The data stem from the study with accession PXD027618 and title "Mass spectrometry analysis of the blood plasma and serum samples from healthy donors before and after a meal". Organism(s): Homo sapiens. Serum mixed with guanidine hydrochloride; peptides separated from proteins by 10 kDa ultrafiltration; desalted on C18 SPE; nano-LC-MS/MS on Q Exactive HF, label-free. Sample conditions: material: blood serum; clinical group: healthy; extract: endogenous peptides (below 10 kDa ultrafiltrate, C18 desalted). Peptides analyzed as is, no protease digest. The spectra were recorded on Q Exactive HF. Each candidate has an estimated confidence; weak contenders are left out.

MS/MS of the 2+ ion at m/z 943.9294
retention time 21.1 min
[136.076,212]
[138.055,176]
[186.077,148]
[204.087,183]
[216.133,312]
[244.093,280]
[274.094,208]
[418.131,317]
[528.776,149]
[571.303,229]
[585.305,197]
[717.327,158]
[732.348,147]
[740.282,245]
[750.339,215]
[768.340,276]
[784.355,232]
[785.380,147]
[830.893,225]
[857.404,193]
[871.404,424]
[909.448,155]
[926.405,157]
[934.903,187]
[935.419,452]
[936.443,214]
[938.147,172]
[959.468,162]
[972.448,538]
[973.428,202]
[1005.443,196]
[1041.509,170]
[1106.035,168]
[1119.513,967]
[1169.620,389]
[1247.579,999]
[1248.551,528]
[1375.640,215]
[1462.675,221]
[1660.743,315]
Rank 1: SSSYSKQFTSSTSYNRG - 90%
PTMs: none; Calculated mass: 1885.8442 Da; Matched intensity: 48%; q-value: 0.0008; Protein match: Fibrinogen alpha chain (FGA, P02671); Residues: 576-592; Species: Homo sapiens; Order not shown by the fragments: S1-Y4, S11-G17
Peaks accounted for:
[136.076,212] [Y immonium]
[138.055,176] [unknown]
[186.077,148] [unknown]
[204.087,183] [unknown]
[216.133,312] [int(SK)]
[244.093,280] [b3-H2O]
[274.094,208] [unknown]
[418.131,317] [unknown]
[528.776,149] [unknown]
[571.303,229] [unknown]
[585.305,197] [unknown]
[717.327,158] [unknown]
[732.348,147] [unknown]
[740.282,245] [unknown]
[750.339,215] [b7-H2O]
[768.340,276] [b7]
[784.355,232] [y7]
[785.380,147] [unknown]
[830.893,225] [unknown]
[857.404,193] [unknown]
[871.404,424] [y8]
[909.448,155] [unknown]
[926.405,157] [unknown]
[934.903,187] [unknown]
[935.419,452] [prec-NH3(2+)]
[936.443,214] [unknown]
[938.147,172] [unknown]
[959.468,162] [unknown]
[972.448,538] [y9]
[973.428,202] [unknown]
[1005.443,196] [unknown]
[1041.509,170] [unknown]
[1106.035,168] [unknown]
[1119.513,967] [y10]
[1169.620,389] [unknown]
[1247.579,999] [y11]
[1248.551,528] [unknown]
[1375.640,215] [y12]
[1462.675,221] [y13]
[1660.743,315] [unknown]